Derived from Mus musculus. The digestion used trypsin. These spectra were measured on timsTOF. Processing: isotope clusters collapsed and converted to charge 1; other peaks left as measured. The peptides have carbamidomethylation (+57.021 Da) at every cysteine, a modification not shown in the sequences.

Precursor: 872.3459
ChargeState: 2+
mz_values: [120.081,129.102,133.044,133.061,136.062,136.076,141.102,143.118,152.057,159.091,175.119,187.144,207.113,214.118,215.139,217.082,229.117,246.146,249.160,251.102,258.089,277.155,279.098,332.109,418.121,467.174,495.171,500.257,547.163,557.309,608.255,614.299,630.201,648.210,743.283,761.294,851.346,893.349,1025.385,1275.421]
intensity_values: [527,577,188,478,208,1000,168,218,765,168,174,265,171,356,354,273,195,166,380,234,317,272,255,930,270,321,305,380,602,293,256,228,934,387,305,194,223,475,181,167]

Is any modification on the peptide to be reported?
The answer is no.

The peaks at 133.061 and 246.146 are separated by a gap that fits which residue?
The observed gap, 113.085, agrees with the residue mass of leucine or isoleucine (L/I), 113.084.

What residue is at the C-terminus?
N, that is, asparagine.

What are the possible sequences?
TDDYLDQPCCETIN
Confidence in the match: 0.99
Also possible: nothing close

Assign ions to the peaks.
136.08 = Imm-Y | 332.11 = b3 | 547.16 = int(PCCE) | 133.06 = y1 | 893.35 = y7 | 648.21 = int(PCCET) | 467.17 = a4 | 495.17 = b4 | 217.08 = b2 | 418.12 = int(PCC) | 608.26 = b5 | 851.35 = b7 | 229.12 = y2-NH3 | 761.29 = int(PCCETI) | 133.04 = Imm-C(cam) | 246.15 = y2